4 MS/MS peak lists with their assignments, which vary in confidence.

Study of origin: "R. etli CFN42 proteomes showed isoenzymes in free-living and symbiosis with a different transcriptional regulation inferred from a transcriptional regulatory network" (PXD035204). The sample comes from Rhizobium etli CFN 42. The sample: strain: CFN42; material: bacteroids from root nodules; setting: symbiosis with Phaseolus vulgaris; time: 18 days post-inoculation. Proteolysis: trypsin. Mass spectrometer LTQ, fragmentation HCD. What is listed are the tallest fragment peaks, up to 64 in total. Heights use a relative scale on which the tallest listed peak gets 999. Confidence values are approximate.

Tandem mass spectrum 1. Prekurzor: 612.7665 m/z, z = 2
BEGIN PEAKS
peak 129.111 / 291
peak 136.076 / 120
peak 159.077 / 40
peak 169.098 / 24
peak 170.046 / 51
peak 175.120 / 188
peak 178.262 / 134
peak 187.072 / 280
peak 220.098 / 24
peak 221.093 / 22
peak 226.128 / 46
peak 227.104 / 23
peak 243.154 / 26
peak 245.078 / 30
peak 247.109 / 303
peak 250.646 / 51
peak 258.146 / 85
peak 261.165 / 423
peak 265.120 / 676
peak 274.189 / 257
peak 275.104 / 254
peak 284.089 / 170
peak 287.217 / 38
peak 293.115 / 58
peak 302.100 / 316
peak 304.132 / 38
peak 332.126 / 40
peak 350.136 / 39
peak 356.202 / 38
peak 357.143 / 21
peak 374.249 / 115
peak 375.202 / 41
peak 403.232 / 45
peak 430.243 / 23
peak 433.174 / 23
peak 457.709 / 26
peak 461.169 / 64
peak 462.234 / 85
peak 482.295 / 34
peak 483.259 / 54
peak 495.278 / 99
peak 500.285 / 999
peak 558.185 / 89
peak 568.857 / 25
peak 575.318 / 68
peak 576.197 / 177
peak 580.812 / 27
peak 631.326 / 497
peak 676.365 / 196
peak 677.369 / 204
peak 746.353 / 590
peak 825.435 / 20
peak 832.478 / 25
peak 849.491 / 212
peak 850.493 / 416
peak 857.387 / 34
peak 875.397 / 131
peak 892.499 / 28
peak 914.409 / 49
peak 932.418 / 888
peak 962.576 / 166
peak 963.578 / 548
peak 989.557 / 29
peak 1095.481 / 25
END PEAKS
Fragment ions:
m/z 175.120: y1
m/z 274.189: y2
m/z 403.232: y3
m/z 500.285: y4
m/z 631.326: y5
m/z 746.353: y6
m/z 875.397: y7
m/z 932.418: y8
m/z 1095.481: y9
m/z 293.115: b2
m/z 350.136: b3
m/z 483.259: y4-NH3
m/z 857.387: y7-H2O
m/z 914.409: y8-H2O
m/z 457.709: y8-H2O^2+
m/z 275.104: b2-H2O
m/z 332.126: b3-H2O
m/z 461.169: b4-H2O
m/z 576.197: b5-H2O
m/z 265.120: a2
m/z 159.077: int(GE-CO)
m/z 187.072: int(GE)
m/z 221.093: int(YG)
m/z 227.104: int(PE)
m/z 245.078: int(ED)
m/z 284.089: int(GED-H2O)
m/z 302.100: int(GED)
m/z 136.076: imm(Y)
Candidates, best first:
* EYGEDMPEVR | 99%

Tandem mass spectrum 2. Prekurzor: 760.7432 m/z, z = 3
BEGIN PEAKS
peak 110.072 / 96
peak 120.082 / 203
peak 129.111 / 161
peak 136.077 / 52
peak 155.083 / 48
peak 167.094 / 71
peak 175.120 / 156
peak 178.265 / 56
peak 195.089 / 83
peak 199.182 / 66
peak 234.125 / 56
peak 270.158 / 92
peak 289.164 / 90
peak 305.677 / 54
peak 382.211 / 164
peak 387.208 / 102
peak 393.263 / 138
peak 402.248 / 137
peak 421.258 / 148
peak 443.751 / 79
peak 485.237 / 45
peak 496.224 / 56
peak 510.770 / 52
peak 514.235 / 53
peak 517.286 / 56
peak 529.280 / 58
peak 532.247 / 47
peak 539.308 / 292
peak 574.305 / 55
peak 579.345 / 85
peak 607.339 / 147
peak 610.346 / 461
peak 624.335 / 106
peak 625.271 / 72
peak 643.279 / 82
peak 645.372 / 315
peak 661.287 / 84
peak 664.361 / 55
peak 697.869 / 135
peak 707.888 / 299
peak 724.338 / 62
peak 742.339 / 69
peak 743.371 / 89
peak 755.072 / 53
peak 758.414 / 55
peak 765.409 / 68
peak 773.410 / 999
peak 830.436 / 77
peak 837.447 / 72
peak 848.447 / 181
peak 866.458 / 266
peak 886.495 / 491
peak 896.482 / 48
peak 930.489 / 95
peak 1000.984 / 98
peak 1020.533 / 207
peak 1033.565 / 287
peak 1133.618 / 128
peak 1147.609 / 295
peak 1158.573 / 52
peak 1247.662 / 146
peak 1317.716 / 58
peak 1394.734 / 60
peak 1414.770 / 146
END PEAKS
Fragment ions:
m/z 175.120: y1
m/z 289.164: y2
m/z 402.248: y3
m/z 539.308: y4
m/z 270.158: y4^2+
m/z 610.346: y5
m/z 305.677: y5^2+
m/z 773.410: y6
m/z 387.208: y6^2+
m/z 886.495: y7
m/z 443.751: y7^2+
m/z 1033.565: y8
m/z 517.286: y8^2+
m/z 1147.609: y9
m/z 574.305: y9^2+
m/z 1317.716: y11
m/z 1414.770: y12
m/z 707.888: y12^2+
m/z 758.414: y13^2+
m/z 837.447: y15^2+
m/z 930.489: y16^2+
m/z 421.258: b4
m/z 607.339: b5
m/z 664.361: b6
m/z 765.409: b7
m/z 866.458: b8
m/z 1020.533: b10
m/z 510.770: b10^2+
m/z 1133.618: b11
m/z 1247.662: b12
m/z 624.335: b12^2+
m/z 1394.734: b13
m/z 697.869: b13^2+
m/z 848.447: b8-H2O
m/z 199.182: a2
m/z 393.263: a4
m/z 579.345: a5
m/z 755.072: p-NH3^3+
m/z 155.083: int(PG)
m/z 167.094: int(GH-CO)
m/z 195.089: int(GH)
m/z 382.211: int(PGLN)
m/z 529.280: int(PGLNF)
m/z 110.072: imm(H)
m/z 120.082: imm(F)
m/z 136.077: imm(Y)
Candidates, best first:
* LLGHWGTTPGLNFLYAHLNR | 50%
* LLGHWGTTPGLNFIYAHLNR | 50%

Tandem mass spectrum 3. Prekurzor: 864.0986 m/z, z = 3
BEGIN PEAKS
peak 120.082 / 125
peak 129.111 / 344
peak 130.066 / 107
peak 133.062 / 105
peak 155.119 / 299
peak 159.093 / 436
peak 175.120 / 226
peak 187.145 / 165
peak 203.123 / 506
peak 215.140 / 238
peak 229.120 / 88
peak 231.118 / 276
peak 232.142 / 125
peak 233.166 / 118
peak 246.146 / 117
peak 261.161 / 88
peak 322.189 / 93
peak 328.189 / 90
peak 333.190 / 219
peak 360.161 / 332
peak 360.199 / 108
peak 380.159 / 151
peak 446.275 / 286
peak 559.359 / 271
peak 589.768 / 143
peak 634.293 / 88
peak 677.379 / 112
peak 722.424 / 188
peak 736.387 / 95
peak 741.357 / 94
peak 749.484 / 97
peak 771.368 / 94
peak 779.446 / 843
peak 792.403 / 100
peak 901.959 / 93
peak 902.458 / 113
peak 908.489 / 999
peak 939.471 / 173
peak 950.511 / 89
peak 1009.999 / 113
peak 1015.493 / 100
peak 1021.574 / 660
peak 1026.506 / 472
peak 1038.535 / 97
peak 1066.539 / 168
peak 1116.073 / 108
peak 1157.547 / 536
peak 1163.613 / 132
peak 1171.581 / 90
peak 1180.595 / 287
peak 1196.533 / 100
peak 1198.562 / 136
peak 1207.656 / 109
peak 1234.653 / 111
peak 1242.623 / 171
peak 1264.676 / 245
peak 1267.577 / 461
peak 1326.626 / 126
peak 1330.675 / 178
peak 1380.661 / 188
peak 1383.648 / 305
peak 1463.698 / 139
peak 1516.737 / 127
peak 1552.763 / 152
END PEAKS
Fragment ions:
m/z 175.120: y1
m/z 232.142: y2
m/z 333.190: y3
m/z 446.275: y4
m/z 559.359: y5
m/z 722.424: y6
m/z 779.446: y7
m/z 908.489: y8
m/z 1021.574: y9
m/z 1207.656: y10
m/z 1264.676: y11
m/z 1552.763: y13
m/z 901.959: y15^2+
m/z 1009.999: y17^2+
m/z 1066.539: y18^2+
m/z 1116.073: y19^2+
m/z 1180.595: y20^2+
m/z 231.118: b2
m/z 360.161: b3
m/z 1038.535: b9
m/z 1198.562: b10
m/z 1326.626: b11
m/z 1383.648: b12
m/z 1171.581: b20-NH3^2+
m/z 203.123: a2
m/z 187.145: int(LT-CO)
m/z 215.140: int(LT)
m/z 229.120: int(EV)
m/z 159.093: imm(W)
m/z 902.458: y15^2+ isotope
Candidates, best first:
* VMEVLSEHLC[Carbamidomethyl]QGWLEGYLLTGR | 99%

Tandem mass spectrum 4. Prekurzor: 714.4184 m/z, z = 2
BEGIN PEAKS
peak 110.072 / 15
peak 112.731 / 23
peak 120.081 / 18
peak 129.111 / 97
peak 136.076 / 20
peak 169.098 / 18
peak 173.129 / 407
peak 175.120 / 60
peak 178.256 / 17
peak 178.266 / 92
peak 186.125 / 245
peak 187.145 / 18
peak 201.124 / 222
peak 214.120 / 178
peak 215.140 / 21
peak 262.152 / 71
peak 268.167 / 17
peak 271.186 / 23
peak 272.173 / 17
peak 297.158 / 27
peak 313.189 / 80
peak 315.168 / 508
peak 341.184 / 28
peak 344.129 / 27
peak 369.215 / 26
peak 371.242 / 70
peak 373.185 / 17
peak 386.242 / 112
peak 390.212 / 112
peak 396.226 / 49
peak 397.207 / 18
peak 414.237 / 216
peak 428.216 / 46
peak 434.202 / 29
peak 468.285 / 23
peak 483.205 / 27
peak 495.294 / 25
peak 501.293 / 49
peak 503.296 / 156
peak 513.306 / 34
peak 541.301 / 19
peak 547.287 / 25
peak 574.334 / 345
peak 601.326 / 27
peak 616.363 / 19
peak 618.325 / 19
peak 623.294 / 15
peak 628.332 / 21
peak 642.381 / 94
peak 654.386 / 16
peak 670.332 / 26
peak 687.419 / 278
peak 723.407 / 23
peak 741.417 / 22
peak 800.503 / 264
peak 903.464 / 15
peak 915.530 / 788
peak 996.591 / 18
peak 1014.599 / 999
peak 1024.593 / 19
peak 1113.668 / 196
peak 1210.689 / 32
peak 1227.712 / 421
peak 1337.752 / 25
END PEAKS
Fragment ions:
m/z 175.120: y1
m/z 262.152: y2
m/z 390.212: y3
m/z 503.296: y4
m/z 574.334: y5
m/z 687.419: y6
m/z 800.503: y7
m/z 915.530: y8
m/z 1014.599: y9
m/z 1113.668: y10
m/z 1227.712: y11
m/z 201.124: b2
m/z 315.168: b3
m/z 414.237: b4
m/z 513.306: b5
m/z 628.332: b6
m/z 741.417: b7
m/z 373.185: y3-NH3
m/z 996.591: y9-H2O
m/z 1210.689: y11-NH3
m/z 297.158: b3-H2O
m/z 396.226: b4-H2O
m/z 397.207: b4-NH3
m/z 495.294: b5-H2O
m/z 723.407: b7-H2O
m/z 173.129: a2
m/z 386.242: a4
m/z 186.125: int(VN-CO)
m/z 214.120: int(VN)
m/z 313.189: int(VNV)
m/z 428.216: int(NVVD)
Candidates, best first:
* TVNVVDLLALQSR | 99%